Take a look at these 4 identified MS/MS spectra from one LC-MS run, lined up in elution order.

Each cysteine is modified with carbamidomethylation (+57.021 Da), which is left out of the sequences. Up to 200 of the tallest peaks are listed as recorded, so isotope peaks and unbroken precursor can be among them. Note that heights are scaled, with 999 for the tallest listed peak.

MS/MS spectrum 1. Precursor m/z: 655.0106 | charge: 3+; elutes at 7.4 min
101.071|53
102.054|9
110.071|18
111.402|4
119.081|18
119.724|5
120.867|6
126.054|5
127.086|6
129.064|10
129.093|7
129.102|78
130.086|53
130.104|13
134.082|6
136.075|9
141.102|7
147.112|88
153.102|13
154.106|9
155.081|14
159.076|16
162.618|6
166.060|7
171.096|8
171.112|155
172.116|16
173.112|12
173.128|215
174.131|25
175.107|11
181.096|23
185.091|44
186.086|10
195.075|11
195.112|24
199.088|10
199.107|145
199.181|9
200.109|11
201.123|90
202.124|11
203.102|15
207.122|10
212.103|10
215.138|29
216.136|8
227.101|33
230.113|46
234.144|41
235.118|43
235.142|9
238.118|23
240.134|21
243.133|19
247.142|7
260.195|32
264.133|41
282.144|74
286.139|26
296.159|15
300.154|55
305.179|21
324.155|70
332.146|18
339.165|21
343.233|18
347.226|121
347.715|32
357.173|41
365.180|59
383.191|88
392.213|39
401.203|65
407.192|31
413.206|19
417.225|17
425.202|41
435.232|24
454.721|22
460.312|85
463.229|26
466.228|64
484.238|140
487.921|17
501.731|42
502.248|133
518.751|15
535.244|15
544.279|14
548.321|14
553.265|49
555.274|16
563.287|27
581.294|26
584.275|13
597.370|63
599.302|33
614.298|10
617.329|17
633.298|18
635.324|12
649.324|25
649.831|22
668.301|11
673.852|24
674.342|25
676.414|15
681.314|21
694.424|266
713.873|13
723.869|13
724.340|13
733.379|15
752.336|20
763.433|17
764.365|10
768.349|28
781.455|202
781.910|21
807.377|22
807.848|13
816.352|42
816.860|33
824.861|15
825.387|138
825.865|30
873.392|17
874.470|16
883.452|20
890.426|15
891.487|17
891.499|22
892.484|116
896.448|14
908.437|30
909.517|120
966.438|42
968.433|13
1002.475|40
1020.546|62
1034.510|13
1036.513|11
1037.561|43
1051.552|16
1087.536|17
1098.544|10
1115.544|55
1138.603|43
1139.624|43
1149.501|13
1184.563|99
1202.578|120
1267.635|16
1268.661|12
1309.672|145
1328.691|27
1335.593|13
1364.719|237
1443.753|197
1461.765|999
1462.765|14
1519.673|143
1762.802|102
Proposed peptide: TPTTTPPETQQSPHLSLK
How sure: 0.98
Measured neutral mass: 1962.010 Da
Interpreted peaks: 101.071 -> immonium Q | 102.054 -> immonium E | 110.071 -> immonium H | 129.102 -> y1-18 | 130.086 -> y1-17 | 130.104 -> y1-18 13C | 147.112 -> y1 | 171.112 -> a2 | 172.116 -> a2 13C | 173.128 -> internal LS-28 | 174.131 -> internal LS-28 13C | 175.107 -> internal TT-28 | 181.096 -> b2-18 | 185.091 -> internal SP | 195.112 -> internal PP | 199.107 -> b2 | 200.109 -> b2 13C | 201.123 -> internal LS | 202.124 -> internal LS 13C | 203.102 -> internal TT | 207.122 -> internal PH-28 | 212.103 -> internal TQ-18 | 227.101 -> internal PE | 230.113 -> internal TQ | 235.118 -> internal PH | 260.195 -> y2 | 282.144 -> b3-18 | 296.159 -> internal TPP | 300.154 -> b3 | 324.155 -> internal PPE | 347.226 -> y3 | 347.715 -> y6^2 | 383.191 -> b4-18 | 401.203 -> b4 | 425.202 -> internal TPPE | 435.232 -> internal SPHL | 460.312 -> y4 | 484.238 -> b5-18 | 502.248 -> b5 | 548.321 -> internal PHLSL | 581.294 -> b6-18 | 597.370 -> y5 | 599.302 -> b6 | 673.852 -> y12-18^2 | 674.342 -> y12-17^2 | 676.414 -> y6-18 | 681.314 -> internal PPETQQ | 694.424 -> y6 | 781.455 -> y7 | 781.910 -> y14^2 | 891.499 -> y8-18 | 892.484 -> y8-17 | 908.437 -> b9-18 | 909.517 -> y8 | 1020.546 -> y9-17 | 1364.719 -> y12 | 1443.753 -> y13-18 | 1461.765 -> y13 | 1462.765 -> y13 13C

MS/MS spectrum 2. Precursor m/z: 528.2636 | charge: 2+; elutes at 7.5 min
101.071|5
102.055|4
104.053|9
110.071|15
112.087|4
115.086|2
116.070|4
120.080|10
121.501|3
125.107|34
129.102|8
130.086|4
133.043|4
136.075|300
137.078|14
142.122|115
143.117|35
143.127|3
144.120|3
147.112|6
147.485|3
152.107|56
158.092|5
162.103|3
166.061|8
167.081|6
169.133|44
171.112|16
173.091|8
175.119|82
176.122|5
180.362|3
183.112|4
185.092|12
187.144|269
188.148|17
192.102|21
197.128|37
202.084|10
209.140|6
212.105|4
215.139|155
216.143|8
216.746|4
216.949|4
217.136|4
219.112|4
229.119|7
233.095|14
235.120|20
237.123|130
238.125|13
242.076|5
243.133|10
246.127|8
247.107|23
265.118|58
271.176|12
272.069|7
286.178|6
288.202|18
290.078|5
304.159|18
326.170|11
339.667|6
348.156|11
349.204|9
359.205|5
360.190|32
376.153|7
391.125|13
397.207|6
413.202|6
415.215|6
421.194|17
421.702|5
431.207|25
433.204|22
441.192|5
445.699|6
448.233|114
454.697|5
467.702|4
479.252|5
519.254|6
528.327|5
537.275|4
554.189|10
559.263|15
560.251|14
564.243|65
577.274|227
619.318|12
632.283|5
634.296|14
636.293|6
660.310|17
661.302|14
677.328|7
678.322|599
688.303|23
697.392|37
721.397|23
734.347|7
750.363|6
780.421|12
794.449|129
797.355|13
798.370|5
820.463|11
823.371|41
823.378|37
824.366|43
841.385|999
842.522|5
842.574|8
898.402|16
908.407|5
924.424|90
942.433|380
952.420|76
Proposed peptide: LTYTECLR
How sure: 0.99
Measured neutral mass: 1054.513 Da
Interpreted peaks: 102.055 -> immonium E | 112.087 -> immonium R-17 | 133.043 -> immonium C(cam) | 136.075 -> immonium Y | 137.078 -> immonium Y 13C | 158.092 -> y1-17 | 175.119 -> y1 | 176.122 -> y1 13C | 187.144 -> a2 | 188.148 -> a2 13C | 197.128 -> b2-18 | 215.139 -> b2 | 216.143 -> b2 13C | 237.123 -> internal TY-28 | 238.125 -> internal TY-28 13C | 247.107 -> internal TY-18 | 265.118 -> internal TY | 271.176 -> y2-17 | 272.069 -> internal EC-18 | 288.202 -> y2 | 290.078 -> internal EC | 339.667 -> y5^2 | 360.190 -> b3-18 | 391.125 -> internal TEC | 421.194 -> y6^2 | 431.207 -> y3-17 | 448.233 -> y3 | 479.252 -> b4 | 519.254 -> p-18^2 | 554.189 -> internal YTEC | 559.263 -> y4-18 | 560.251 -> y4-17 | 577.274 -> y4 | 660.310 -> y5-18 | 661.302 -> y5-17 | 678.322 -> y5 | 823.378 -> y6-18 | 824.366 -> y6-17 | 841.385 -> y6 | 924.424 -> y7-18 | 942.433 -> y7

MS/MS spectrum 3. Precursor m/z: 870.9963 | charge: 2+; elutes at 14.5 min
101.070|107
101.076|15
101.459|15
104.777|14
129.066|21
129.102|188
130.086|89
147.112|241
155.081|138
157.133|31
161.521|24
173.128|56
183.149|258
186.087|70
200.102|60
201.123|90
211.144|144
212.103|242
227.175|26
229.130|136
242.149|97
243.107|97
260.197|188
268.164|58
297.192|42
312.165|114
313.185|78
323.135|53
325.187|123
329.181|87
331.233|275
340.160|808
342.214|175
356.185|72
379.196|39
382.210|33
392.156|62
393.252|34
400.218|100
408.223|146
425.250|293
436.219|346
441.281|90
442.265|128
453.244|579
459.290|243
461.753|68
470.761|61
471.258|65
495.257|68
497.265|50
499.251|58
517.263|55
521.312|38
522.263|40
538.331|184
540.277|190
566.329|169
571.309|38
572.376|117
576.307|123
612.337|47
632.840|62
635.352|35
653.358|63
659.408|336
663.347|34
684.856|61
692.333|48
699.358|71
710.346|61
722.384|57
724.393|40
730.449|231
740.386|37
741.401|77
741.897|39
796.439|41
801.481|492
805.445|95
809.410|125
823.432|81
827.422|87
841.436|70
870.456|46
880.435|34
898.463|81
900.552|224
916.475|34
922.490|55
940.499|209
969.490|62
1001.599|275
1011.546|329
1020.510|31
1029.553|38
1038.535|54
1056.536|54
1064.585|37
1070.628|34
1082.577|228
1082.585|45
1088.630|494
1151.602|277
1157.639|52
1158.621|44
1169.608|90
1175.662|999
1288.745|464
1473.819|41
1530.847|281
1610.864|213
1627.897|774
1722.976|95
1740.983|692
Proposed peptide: LPGGQLSSTVAASLQALK
How sure: 0.99
Measured neutral mass: 1739.978 Da
Interpreted peaks: 101.070 -> immonium Q | 129.102 -> y1-18 | 130.086 -> y1-17 | 147.112 -> y1 | 155.081 -> internal PG | 173.128 -> internal LS-28 | 183.149 -> a2 | 186.087 -> internal GQ | 200.102 -> internal QA | 201.123 -> internal LS | 211.144 -> b2 | 212.103 -> internal PGG | 242.149 -> internal QL | 243.107 -> internal GGQ | 260.197 -> y2 | 268.164 -> b3 | 297.192 -> a4 | 313.185 -> internal LQA | 325.187 -> b4 | 329.181 -> internal QLS | 331.233 -> y3 | 340.160 -> internal PGGQ | 400.218 -> internal ASLQ | 425.250 -> a5 | 436.219 -> b5-17 | 441.281 -> y4-18 | 442.265 -> y4-17 | 453.244 -> b5 | 459.290 -> y4 | 538.331 -> a6 | 540.277 -> internal PGGQLS | 566.329 -> b6 | 572.376 -> y5 | 635.352 -> b7-18 | 653.358 -> b7 | 659.408 -> y6 | 722.384 -> b8-18 | 730.449 -> y7 | 740.386 -> b8 | 801.481 -> y8 | 805.445 -> y17-18^2 | 823.432 -> b9-18 | 841.436 -> b9 | 900.552 -> y9 | 922.490 -> b10-18 | 940.499 -> b10 | 1001.599 -> y10 | 1011.546 -> b11 | 1070.628 -> y11-18 | 1082.585 -> b12 | 1088.630 -> y11 | 1151.602 -> b13-18 | 1157.639 -> y12-18 | 1158.621 -> y12-17 | 1169.608 -> b13 | 1175.662 -> y12 | 1288.745 -> y13 | 1473.819 -> y15 | 1530.847 -> y16 | 1610.864 -> y17-17 | 1627.897 -> y17 | 1740.983 -> p

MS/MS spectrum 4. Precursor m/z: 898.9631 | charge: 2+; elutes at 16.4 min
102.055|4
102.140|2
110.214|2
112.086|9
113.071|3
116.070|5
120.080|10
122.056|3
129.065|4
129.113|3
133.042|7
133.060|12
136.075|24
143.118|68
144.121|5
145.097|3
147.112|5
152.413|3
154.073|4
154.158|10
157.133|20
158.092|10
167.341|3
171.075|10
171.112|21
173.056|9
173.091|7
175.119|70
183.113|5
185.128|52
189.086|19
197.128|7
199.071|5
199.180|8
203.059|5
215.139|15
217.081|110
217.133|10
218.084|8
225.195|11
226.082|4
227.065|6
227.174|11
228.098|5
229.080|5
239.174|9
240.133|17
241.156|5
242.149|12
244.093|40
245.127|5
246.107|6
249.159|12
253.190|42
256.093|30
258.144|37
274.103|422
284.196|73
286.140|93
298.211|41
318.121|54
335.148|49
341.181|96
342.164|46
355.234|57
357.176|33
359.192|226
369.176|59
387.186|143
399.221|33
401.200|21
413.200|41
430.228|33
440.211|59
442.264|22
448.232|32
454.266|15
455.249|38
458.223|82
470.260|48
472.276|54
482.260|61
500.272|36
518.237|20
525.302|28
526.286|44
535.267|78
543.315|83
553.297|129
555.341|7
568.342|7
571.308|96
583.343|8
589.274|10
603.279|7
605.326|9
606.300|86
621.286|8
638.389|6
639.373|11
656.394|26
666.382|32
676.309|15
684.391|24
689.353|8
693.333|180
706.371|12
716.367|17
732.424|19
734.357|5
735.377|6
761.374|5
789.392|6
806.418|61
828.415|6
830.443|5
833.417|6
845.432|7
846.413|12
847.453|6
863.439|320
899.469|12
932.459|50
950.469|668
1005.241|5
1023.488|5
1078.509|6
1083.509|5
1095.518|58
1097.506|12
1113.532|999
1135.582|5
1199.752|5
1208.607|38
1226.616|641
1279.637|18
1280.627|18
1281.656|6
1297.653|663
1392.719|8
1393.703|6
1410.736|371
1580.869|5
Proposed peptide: TDGILALYSGLSASLCR
How sure: 0.99
Measured neutral mass: 1795.912 Da
Interpreted peaks: 112.086 -> immonium R-17 | 129.113 -> immonium R | 133.042 -> immonium C(cam) | 136.075 -> immonium Y | 143.118 -> internal GI-28 | 144.121 -> internal GI-28 13C | 157.133 -> internal LA-28 | 158.092 -> y1-17 | 171.112 -> internal GI | 173.056 -> internal DG | 175.119 -> y1 | 185.128 -> internal LA | 189.086 -> a2 | 199.071 -> b2-18 | 199.180 -> internal IL-28 | 217.081 -> b2 | 218.084 -> b2 13C | 227.174 -> internal IL | 240.133 -> internal SGL-18 | 246.107 -> a3 | 256.093 -> b3-18 | 258.144 -> internal SGL | 274.103 -> b3 | 284.196 -> internal GIL | 286.140 -> internal DGI | 298.211 -> internal ILA | 318.121 -> y2-17 | 335.148 -> y2 | 355.234 -> internal GILA | 359.192 -> a4 | 369.176 -> b4-18 | 387.186 -> b4 | 399.221 -> internal DGIL | 448.232 -> y3 | 472.276 -> a5 | 482.260 -> b5-18 | 500.272 -> b5 | 518.237 -> y4-17 | 535.267 -> y4 | 543.315 -> a6 | 553.297 -> b6-18 | 571.308 -> b6 | 589.274 -> y5-17 | 606.300 -> y5 | 656.394 -> a7 | 666.382 -> b7-18 | 676.309 -> y6-17 | 684.391 -> b7 | 693.333 -> y6 | 789.392 -> y7-17 | 806.418 -> y7 | 845.432 -> y8-18 | 846.413 -> y8-17 | 847.453 -> b8 | 863.439 -> y8 | 932.459 -> y9-18 | 950.469 -> y9 | 1095.518 -> y10-18 | 1113.532 -> y10 | 1208.607 -> y11-18 | 1226.616 -> y11 | 1279.637 -> y12-18 | 1280.627 -> y12-17 | 1297.653 -> y12 | 1392.719 -> y13-18 | 1393.703 -> y13-17 | 1410.736 -> y13

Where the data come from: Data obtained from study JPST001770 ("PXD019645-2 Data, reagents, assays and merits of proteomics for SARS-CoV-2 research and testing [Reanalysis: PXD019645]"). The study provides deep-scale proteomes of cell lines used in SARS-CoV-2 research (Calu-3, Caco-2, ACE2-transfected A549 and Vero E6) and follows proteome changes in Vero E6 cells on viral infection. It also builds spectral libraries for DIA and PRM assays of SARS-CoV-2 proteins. Proteins were cut into peptides with trypsin. Instrument used: Orbitrap Fusion Lumos.